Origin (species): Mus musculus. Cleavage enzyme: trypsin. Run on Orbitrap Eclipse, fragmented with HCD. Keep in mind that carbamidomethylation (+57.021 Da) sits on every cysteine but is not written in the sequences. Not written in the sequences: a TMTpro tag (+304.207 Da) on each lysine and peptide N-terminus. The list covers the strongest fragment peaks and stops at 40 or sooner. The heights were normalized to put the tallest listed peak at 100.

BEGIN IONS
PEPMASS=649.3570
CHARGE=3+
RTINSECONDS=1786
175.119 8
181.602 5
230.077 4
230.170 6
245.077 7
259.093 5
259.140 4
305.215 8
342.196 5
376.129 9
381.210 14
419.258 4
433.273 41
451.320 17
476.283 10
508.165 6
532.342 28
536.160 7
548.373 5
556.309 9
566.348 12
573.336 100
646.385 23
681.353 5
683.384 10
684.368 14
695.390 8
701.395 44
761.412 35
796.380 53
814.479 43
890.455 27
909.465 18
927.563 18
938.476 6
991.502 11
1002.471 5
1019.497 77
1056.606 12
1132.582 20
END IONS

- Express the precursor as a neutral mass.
  1945.049 Da; that is (m/z − 1.00728) times 3.

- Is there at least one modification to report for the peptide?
  Negative.

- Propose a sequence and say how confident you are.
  {"QVNDEELLQPSLTR": "99%"}

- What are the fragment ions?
  573.336 [y5], 1019.497 [b6], 701.395 [y6], 814.479 [y7], 433.273 [b1], 761.412 [b4], 532.342 [b2], 890.455 [b5], 646.385 [b3], 1132.582 [b7], 927.563 [y8], 684.368 [y6-NH3], 1056.606 [y9], 991.502 [a6], 476.283 [y4], 683.384 [y6-H2O], 556.309 [y5-NH3], 305.215 [cleaved tag], 175.119 [y1], 245.077 [DE internal], 342.196 [y6-H2O^2], 1002.471 [b6-NH3], 259.093 [EE internal], 230.077 [ND internal], 259.140 [y2-NH3]